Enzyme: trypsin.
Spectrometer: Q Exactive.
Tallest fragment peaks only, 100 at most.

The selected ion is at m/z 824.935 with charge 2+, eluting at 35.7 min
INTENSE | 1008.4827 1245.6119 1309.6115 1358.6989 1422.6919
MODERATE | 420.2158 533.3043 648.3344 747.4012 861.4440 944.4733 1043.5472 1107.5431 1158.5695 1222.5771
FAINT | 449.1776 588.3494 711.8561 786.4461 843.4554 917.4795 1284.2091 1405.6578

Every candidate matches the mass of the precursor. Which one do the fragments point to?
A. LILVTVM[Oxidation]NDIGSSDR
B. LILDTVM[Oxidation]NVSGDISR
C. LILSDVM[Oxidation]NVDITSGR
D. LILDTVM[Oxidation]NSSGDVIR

C (LILSDVM[Oxidation]NVDITSGR). In terms of matched b and y ions, the counts are 3 for A, 3 for B, 11 for C and 3 for D.

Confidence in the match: 0.99
Fragment ions: 1309.6115: y12+, 1245.6119: y12-CH4SO+, 1422.6919: y13+, 1358.6989: y13-CH4SO+, 1008.4827: y9+, 861.4440: y8+, 648.3344: y6+, 1107.5431: y10+, 420.2158: y4+, 1222.5771: y11+, 533.3043: y5+, 747.4012: y7+, 1043.5472: y10-CH4SO+, 1405.6578: y13-NH3+, 711.8561: y13++